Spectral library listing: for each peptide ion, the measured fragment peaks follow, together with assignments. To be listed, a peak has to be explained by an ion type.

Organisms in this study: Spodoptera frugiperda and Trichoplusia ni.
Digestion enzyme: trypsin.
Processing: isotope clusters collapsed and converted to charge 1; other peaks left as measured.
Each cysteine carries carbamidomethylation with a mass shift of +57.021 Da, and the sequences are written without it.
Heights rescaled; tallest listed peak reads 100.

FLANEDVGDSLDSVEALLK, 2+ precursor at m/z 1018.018
(120.0810,82) immonium F
(129.1024,27) y(1)-H2O
(130.0863,20) y(1)-NH3
(147.1126,40) y(1)
(186.0873,34) int AN
(187.1071,11) int SV
(201.1231,12) int SL
(233.1649,100) a(2)
(244.0928,35) int NE
(260.1970,31) y(2)
(261.1598,86) b(2)
(300.1544,18) int VEA
(315.1307,17) int ANE
(332.1966,17) b(3)
(359.1199,28) int NED
(373.2828,14) y(3)
(413.2377,13) int VEAL
(430.1558,26) int ANED
(444.3188,35) y(4)
(558.2549,10) b(5)-NH3
(573.3616,31) y(5)
(575.2918,11) b(5)
(759.4595,29) y(7)
(1074.6029,34) y(10)
(1189.6353,16) y(11)
(1246.6547,80) y(12)
(1345.7281,21) y(13)
(1460.7513,25) y(14)
Confidence in the match: 0.99